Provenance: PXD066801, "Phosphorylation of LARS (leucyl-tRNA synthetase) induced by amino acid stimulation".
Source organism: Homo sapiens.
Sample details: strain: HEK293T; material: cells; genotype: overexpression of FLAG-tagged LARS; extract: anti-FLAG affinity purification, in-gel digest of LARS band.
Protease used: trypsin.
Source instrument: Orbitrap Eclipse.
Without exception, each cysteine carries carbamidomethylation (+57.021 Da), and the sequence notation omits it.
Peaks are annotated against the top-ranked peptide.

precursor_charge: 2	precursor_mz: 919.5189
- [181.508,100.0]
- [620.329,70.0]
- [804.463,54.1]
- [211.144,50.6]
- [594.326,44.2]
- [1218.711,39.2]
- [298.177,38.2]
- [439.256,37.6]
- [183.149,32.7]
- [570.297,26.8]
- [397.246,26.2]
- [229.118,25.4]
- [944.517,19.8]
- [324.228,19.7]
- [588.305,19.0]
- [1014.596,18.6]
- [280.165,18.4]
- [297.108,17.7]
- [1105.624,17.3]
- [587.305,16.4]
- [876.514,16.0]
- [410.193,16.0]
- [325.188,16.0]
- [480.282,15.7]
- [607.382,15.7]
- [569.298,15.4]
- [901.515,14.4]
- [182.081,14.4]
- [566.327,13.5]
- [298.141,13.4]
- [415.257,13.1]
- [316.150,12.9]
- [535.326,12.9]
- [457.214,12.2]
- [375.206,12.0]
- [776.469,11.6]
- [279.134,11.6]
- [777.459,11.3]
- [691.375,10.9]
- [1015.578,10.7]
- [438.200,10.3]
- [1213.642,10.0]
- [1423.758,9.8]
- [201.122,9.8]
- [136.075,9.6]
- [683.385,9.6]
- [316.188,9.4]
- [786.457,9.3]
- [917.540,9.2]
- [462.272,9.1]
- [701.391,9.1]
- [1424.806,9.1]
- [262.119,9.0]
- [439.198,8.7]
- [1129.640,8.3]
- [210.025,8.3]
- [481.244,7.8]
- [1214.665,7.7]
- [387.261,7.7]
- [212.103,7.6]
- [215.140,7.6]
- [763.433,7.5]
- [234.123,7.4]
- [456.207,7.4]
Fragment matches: y1 182.081, y2 297.108, y3 410.193, y5 620.329, y8 944.517, y11 1213.642, b2 215.140, b3 316.188, b4 415.257, b11 1105.624, b12 1218.711, b3-18 298.177, b4-18 397.246, b6-18 607.382, b9-18 876.514, a4 387.261, int IPI 324.228, int PNI 325.188, int PIID 439.256, int PLPTA 480.282, int PTAPN 481.244, int PNIPI 535.326, int PTAPNI 594.326, Y immonium 136.075
Shortlist:
- ITTVPLPTAPNIPIIDY, secure, 99%
Modified residues: none
Formula: C87H140N18O25
Error: -0.2 ppm
Share of listed intensity explained: 43%
Bond coverage: 10 of 16
Protein: Cytoplasmic dynein 1 heavy chain 1 (DYNC1H1, Q14204)
Location: 2521-2537
Measured neutral mass: 1837.023 Da
Peptide ends: one end was not made by the enzyme